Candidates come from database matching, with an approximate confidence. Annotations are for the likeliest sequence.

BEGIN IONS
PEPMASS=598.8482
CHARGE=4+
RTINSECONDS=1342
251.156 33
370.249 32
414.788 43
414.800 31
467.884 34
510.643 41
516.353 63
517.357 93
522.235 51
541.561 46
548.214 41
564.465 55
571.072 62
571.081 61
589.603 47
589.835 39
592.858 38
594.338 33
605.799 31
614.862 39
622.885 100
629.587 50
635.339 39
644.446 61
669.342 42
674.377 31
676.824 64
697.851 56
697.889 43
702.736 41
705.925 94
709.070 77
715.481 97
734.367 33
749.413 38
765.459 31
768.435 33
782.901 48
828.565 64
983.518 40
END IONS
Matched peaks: y6 (715.481) | y12^2+ (705.925) | y7 (828.565) | y4 (516.353) | y5 (644.446) | b11^2+ (697.851) | b13^2+ (782.901) | y7^2+ (414.788) | b19^3+ (749.413) | p-H2O^4+ (594.338) | y13-H2O^2+ (765.459)
Leading candidate: LHQQQPLHPEWAVLAKKQLK
Confidence in the match: high, 90%
Other possibilities: none
PTMs: none
Calculated monoisotopic mass: 2391.3539 Da
Backbone bonds with an ion: 7 of 19
Taxon: Mus musculus
Observed mass: 2391.364 Da
Residues the ladder does not order: L1-H8, P9-W11, A12-V13, K17-L19

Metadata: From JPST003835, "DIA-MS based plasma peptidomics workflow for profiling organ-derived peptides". The sample was taken from Mus musculus. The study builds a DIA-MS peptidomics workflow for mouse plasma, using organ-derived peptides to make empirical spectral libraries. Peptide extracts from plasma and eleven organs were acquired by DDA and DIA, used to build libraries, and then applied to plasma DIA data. Measurement was carried out with no protease digestion. Acquired on timsTOF HT.